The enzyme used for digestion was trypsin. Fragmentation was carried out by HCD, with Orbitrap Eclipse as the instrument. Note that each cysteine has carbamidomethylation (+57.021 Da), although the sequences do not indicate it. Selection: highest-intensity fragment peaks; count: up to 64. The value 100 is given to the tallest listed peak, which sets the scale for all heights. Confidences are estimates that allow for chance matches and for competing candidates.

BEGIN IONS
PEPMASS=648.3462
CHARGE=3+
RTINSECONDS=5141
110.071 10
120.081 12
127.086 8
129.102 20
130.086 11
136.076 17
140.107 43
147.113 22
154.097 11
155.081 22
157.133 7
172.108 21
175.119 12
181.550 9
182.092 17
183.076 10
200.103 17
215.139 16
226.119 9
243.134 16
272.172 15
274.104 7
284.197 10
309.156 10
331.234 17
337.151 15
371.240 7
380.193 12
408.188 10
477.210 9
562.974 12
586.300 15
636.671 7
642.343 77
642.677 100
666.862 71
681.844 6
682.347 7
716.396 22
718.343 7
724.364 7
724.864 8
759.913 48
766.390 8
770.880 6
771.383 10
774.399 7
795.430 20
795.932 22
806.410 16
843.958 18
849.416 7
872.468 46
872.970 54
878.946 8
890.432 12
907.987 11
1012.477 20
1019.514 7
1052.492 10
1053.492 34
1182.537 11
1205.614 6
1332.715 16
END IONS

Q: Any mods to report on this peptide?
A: Yes: propionylation on K16.

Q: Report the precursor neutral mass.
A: 1942.017 Da, obtained as 3 × (m/z − 1.00728).

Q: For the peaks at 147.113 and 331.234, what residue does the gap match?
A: They sit 184.121 apart, and that matches lysine (K) with propionylation (residue mass 184.121).

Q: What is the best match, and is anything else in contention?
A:
* QAGPASVPLRTEEEFK[Propionyl]K | probable

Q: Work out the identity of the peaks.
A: y(1) at 147.113, y(2) at 331.234, y(10) at 1332.715, y(10)²⁺ at 666.862, y(11)²⁺ at 716.396, y(12)²⁺ at 759.913, y(13)²⁺ at 795.430, y(14)²⁺ at 843.958, y(14)³⁺ at 562.974, y(15)²⁺ at 872.468, y(16)²⁺ at 907.987, b(2) at 200.103, y(1)-H2O at 129.102, y(1)-NH3 at 130.086, b(2)-H2O at 182.092, b(2)-NH3 at 183.076, b(4)-NH3 at 337.151, b(5)-NH3 at 408.188, b(14)-H2O²⁺ at 724.364, a(2) at 172.108, prec-H2O³⁺ at 642.343, prec-NH3³⁺ at 642.677, internal GP-CO at 127.086, internal GP at 155.081, internal AGP at 226.119, internal LRT at 371.240, Imm-F at 120.081, b(14)-H2O²⁺ iso1 at 724.864, y(13)²⁺ iso1 at 795.932, y(15)²⁺ iso1 at 872.970